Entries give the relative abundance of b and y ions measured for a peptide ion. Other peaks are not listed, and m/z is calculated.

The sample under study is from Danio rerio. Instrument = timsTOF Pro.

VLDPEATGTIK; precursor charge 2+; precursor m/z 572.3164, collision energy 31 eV
> 213.1598 11 b2
> 260.1969 100 y2
> 328.1867 58 b3
> 361.2445 12 y3
> 418.2660 45 y4
> 425.2395 24 b4
> 519.3137 38 y5
> 590.3508 40 y6
> 625.3192 9 b6
> 719.3934 18 y7
> 783.3883 18 b8
> 816.4462 35 y8
> 884.4360 21 b9
> 931.4731 8 y9
> 1044.5571 19 y10

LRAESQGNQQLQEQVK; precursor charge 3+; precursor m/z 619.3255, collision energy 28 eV
> 246.1812 6 y2
> 270.1924 21 b2
> 316.1741 25 y5^2
> 341.2296 22 b3
> 371.6957 42 b7^2
> 372.7162 33 y6^2
> 374.2398 11 y3
> 428.7172 15 b8^2
> 436.7455 30 y7^2
> 470.2722 11 b4
> 492.7465 100 b9^2
> 500.7747 39 y8^2
> 503.2824 34 y4
> 556.7758 35 b10^2
> 557.3042 34 b5
> 557.7962 29 y9^2
> 613.3178 34 b11^2
> 631.3409 30 y5
> 685.3628 53 b6
> 693.8522 19 y12^2
> 741.8684 27 b13^2
> 742.3842 7 b7
> 744.4250 40 y6
> 793.8921 25 y14^2
> 805.8977 27 b14^2
> 856.4272 25 b8
> 872.4836 41 y7
> 984.4857 5 b9
> 1112.5443 7 b10
> 1225.6284 21 b11

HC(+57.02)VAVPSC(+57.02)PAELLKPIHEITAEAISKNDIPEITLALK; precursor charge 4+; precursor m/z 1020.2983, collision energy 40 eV
> 260.1969 30 y2
> 298.0968 91 b2
> 397.1653 96 b3
> 468.2024 46 b4
> 567.2708 36 b5
> 604.7630 72 b11^2
> 658.4498 45 y6
> 661.3050 49 b12^2
> 677.9006 67 y12^2
> 721.4167 32 y13^2
> 877.9985 62 y16^2
> 884.5452 81 y8
> 911.3862 41 b8
> 964.0410 20 y18^2
> 997.6292 54 y9
> 1020.0137 99 b18^2
> 1020.5830 100 y19^2
> 1162.5981 78 b21^2
> 1226.6991 54 y11
> 1258.7021 49 y23^2
> 1322.7496 84 y24^2

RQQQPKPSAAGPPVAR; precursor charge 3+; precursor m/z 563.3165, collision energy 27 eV
> 271.1457 29 b4^2
> 285.1670 25 b2
> 319.6721 25 b5^2
> 345.2245 18 y3
> 383.7196 28 b6^2
> 413.2256 18 b3
> 413.2325 6 y9^2
> 432.2459 78 b7^2
> 442.2773 30 y4
> 461.7589 46 y10^2
> 511.2805 24 b9^2
> 539.3300 36 y5
> 541.2841 100 b4
> 546.7991 9 b10^2
> 574.3328 36 y12^2
> 575.3098 9 b11^2
> 596.3515 40 y6
> 638.3369 13 b5
> 638.3621 24 y13^2
> 667.3886 39 y7
> 672.3625 28 b13^2
> 721.8968 23 b14^2
> 738.4257 31 y8
> 757.4153 16 b15^2
> 766.4206 37 y15^2
> 766.4318 27 b6
> 825.4577 24 y9
> 922.5105 61 y10
> 1050.6055 9 y11

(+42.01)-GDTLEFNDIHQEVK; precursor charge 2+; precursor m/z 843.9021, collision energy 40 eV
> 215.0663 8 b2
> 246.1812 17 y2
> 316.1139 100 b3
> 375.2238 23 y3
> 429.1980 20 b4
> 503.2824 8 y4
> 558.2406 37 b5
> 640.3413 14 y5
> 705.3090 17 b6
> 753.4254 19 y6
> 868.4523 9 y7
> 934.3788 7 b8
> 982.4952 9 y8
> 1129.5636 21 y9
> 1184.5219 17 b10
> 1258.6062 3 y10
> 1312.5804 17 b11
> 1441.6230 3 b12

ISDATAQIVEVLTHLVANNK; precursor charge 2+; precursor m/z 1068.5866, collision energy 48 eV
> 261.1557 42 y2
> 316.1503 50 b3
> 375.1987 48 y3
> 387.1874 58 b4
> 446.2358 68 y4
> 488.2351 61 b5
> 545.3042 100 y5
> 559.2722 35 b6
> 658.3882 41 y6
> 687.3308 57 b7
> 795.4471 23 y7
> 800.4149 34 b8
> 896.4948 29 y8
> 899.4833 47 b9
> 1009.5789 21 y9
> 1028.5259 11 b10
> 1108.6473 40 y10
> 1127.5942 13 b11
> 1237.6899 34 y11
> 1336.7583 24 y12
> 1449.8424 12 y13

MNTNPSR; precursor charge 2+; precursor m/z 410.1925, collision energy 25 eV
> 246.0907 5 b2
> 347.1384 20 b3
> 359.2037 100 y3
> 473.2467 11 y4
> 574.2944 35 y5
> 688.3373 18 y6

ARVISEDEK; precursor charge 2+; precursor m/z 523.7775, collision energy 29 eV
> 228.1455 5 b2
> 276.1554 17 y2
> 327.2139 14 b3
> 391.1823 7 y3
> 440.2980 26 b4
> 520.2249 8 y4
> 527.3300 14 b5
> 607.2570 14 y5
> 656.3726 41 b6
> 720.3410 11 y6
> 771.3995 100 b7
> 819.4094 9 y7
> 900.4421 19 b8

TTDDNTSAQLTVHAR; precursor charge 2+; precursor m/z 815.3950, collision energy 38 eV
> 246.1561 24 y2
> 318.1296 24 b3
> 383.2150 73 y3
> 433.1565 35 b4
> 482.2834 41 y4
> 547.1995 28 b5
> 583.3311 100 y5
> 648.2471 22 b6
> 696.4152 41 y6
> 735.2792 25 b7
> 806.3163 9 b8
> 824.4737 20 y7
> 895.5108 26 y8
> 934.3748 6 b9
> 982.5428 18 y9
> 1047.4589 21 b10
> 1083.5906 4 y10
> 1197.6334 4 y11
> 1312.6604 14 y12
> 1427.6874 4 y13

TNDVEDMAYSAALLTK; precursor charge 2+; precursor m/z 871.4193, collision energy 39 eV
> 216.0979 39 b2
> 331.1248 100 b3
> 361.2445 28 y3
> 430.1932 17 b4
> 474.3286 18 y4
> 545.3657 33 y5
> 559.2358 7 b5
> 616.4028 34 y6
> 674.2628 24 b6
> 703.4349 23 y7
> 805.3033 18 b7
> 866.4982 74 y8
> 876.3404 27 b8
> 937.5353 31 y9
> 1068.5758 40 y10
> 1126.4358 14 b10
> 1183.6028 35 y11
> 1312.6454 20 y12

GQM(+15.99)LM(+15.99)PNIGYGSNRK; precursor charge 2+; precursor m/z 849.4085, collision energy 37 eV
> 333.1227 57 b3
> 417.2568 35 y3
> 446.2068 75 b4
> 504.2889 80 y4
> 561.3104 91 y5
> 593.2422 86 b5
> 690.2949 15 b6
> 724.3737 100 y6
> 781.3951 71 y7
> 804.3379 35 b7
> 894.4792 31 y8
> 917.4219 62 b8
> 1105.5748 66 y10
> 1137.5067 14 b10
> 1252.6102 37 y11

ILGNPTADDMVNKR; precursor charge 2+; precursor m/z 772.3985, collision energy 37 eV
> 227.1754 63 b2
> 284.1969 23 b3
> 303.2139 27 y2
> 398.2398 100 b4
> 417.2568 80 y3
> 495.2926 47 b5
> 516.3253 58 y4
> 596.3402 30 b6
> 647.3657 87 y5
> 667.3774 58 b7
> 762.3927 54 y6
> 782.4043 30 b8
> 877.4196 57 y7
> 897.4312 8 b9
> 948.4567 62 y8
> 1049.5044 77 y9
> 1127.5402 27 b11
> 1146.5571 54 y10
> 1260.6001 10 y11
> 1317.6216 27 y12

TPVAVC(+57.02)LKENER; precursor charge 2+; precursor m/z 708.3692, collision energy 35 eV
> 298.1761 100 b3
> 304.1616 57 y2
> 369.2133 95 b4
> 418.2045 52 y3
> 468.2816 62 b5
> 547.2471 84 y4
> 628.3123 37 b6
> 675.3420 94 y5
> 741.3964 42 b7
> 788.4261 61 y6
> 869.4913 19 b8
> 948.4567 41 y7
> 998.5339 12 b9
> 1047.5251 47 y8
> 1118.5623 100 y9
> 1217.6307 14 y10

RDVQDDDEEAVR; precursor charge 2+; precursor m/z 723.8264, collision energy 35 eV
> 345.2245 79 y3
> 371.2037 52 b3
> 474.2671 64 y4
> 499.2623 44 b4
> 603.3097 32 y5
> 614.2892 62 b5
> 718.3366 44 y6
> 729.3162 56 b6
> 833.3635 53 y7
> 844.3431 37 b7
> 973.3857 100 b8
> 1076.4491 14 y9
> 1173.4655 14 b10